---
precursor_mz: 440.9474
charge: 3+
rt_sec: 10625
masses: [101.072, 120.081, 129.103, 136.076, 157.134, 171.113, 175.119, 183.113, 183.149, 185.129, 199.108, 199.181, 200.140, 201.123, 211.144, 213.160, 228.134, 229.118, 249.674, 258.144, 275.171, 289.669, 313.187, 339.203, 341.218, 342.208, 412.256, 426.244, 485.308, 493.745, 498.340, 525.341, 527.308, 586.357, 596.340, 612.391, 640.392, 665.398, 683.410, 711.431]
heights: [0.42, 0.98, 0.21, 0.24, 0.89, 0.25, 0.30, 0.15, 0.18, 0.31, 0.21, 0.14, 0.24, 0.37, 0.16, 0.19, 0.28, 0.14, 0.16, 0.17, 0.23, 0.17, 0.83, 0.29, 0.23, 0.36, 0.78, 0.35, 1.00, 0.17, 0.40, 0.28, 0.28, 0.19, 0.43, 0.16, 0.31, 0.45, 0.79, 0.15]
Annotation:
275.171,y2
485.308,y4
586.357,y5
683.410,y6
342.208,y6²⁺
185.129,b2
313.187,b3
412.256,b4
525.341,b5
129.103,y1-H2O
258.144,y2-NH3
665.398,y6-H2O
157.134,a2
171.113,internal-PT-CO
183.149,internal-IP-CO
199.108,internal-PT
200.140,internal-QV-CO
211.144,internal-IP
213.160,internal-VL
228.134,internal-QV
339.203,internal-PLQ
341.218,internal-IQV
101.072,immonium Q
Proposed sequence: AIQVLIPTPLQK
Confidence in the match: 0.99
Modifications: none
Formula: C62H109N15O16
Error: +2.0 ppm
Share of listed intensity explained: 65%
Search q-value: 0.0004

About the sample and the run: Peptides were produced with trypsin as the protease. These are HCD spectra acquired on Q Exactive.